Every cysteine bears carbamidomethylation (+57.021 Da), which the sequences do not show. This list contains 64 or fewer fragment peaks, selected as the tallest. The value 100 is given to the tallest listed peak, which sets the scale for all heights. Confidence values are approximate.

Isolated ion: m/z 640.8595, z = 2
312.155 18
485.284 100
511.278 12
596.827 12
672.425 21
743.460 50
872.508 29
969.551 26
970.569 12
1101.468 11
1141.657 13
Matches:
* (pyro)-QLSPEALEALVK	highly likely
Elemental formula: C58H97N13O19
Backbone bonds with an ion: 4 of 11
Order not shown by the fragments: Q1-S3, L7-K12
Peak assignments: 672.425: y6; 743.460: y7; 872.508: y8; 969.551: y9; 485.284: y9^2; 312.155: b3

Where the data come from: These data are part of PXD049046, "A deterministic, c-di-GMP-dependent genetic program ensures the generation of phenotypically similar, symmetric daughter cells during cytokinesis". The sample originates from Myxococcus xanthus. The study asks how the diguanylate cyclase DmxA is recruited to the cell division site in Myxococcus xanthus and how its cytokinesis-timed c-di-GMP burst yields phenotypically similar daughter cells. Proximity labelling with miniTurbo-tagged baits (DmxA, FtsK) versus an sfGFP-miniTurbo control was used in cephalexin-treated cells to find divisome partners. Sample conditions: material: cells; treatment: biotin 100 µM and cephalexin 35 µg/ml; time: 4 h; medium: 1% CTT liquid medium; extract: streptavidin enrichment of biotinylated proteins, on-bead tryptic digest. Protein digestion was performed with trypsin. Data were collected with HCD fragmentation on Orbitrap Exploris 480.